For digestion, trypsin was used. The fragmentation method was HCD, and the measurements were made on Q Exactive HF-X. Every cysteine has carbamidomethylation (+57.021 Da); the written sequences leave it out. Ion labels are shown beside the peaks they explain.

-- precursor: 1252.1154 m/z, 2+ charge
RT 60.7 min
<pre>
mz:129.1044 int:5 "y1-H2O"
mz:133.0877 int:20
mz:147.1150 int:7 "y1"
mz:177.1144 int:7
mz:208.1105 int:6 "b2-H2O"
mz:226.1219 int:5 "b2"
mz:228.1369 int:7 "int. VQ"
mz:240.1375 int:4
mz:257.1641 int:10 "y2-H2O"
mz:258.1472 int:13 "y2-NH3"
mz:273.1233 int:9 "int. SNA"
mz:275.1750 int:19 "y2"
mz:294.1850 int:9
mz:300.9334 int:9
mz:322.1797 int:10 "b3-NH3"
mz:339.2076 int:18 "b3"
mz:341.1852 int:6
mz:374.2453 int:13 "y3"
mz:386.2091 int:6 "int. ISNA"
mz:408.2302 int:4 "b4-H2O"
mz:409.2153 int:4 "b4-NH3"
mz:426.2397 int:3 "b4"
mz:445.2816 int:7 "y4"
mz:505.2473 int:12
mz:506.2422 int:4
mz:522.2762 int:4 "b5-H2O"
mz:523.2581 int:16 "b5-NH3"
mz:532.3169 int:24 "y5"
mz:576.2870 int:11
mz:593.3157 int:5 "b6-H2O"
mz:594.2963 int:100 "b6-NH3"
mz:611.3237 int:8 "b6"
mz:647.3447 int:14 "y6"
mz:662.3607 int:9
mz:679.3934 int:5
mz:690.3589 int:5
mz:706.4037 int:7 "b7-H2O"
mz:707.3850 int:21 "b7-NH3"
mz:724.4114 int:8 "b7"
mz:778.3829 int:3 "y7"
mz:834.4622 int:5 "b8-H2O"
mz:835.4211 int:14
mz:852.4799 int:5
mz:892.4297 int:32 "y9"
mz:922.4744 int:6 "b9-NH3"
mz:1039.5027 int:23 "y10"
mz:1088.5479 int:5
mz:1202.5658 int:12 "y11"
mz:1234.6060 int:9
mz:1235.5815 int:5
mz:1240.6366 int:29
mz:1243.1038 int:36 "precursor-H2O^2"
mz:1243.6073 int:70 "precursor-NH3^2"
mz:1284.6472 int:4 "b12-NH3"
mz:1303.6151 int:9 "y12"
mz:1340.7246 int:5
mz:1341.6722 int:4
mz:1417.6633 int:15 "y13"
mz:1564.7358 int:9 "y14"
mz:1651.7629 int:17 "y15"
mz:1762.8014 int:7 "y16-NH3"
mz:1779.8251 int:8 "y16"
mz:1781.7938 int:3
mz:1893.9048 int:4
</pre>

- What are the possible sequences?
  QPISNAIQSFNTYFGGMDSAVQK [0.99]

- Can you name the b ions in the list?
  b2, b3, b4, b6 and b7.

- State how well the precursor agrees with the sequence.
  A theoretical m/z of 1252.0997 puts the error at +12.5 ppm.

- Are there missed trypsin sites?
  No, none.

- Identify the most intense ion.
  The peak at m/z 594.2963 is b6-NH3: the first 6 residues (QPISNA), charge 1+ after loss of ammonia.